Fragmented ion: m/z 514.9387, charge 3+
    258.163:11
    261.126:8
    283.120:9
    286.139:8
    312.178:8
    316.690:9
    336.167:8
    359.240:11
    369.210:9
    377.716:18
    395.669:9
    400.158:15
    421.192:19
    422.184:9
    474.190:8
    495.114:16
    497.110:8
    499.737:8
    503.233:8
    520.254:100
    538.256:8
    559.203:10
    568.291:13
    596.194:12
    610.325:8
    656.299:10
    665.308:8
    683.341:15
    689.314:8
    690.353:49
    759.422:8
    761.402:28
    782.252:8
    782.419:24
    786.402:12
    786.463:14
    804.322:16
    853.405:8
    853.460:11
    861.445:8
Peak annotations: int GLD 286.139, y3 421.192, y4-NH3 503.233, y4 520.254, b6 683.341, y6 690.353, y7 761.402, b7 782.419, b8 853.460
Sequence: FIHGLDVAGIVMDR (confidence 0.80)

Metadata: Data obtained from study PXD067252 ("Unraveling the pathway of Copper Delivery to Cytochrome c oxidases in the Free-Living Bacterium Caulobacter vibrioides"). Taxonomy: Caulobacter vibrioides NA1000. Sample conditions: strain: NA1000; material: whole cells. Digested with trypsin. Run on timsTOF Pro.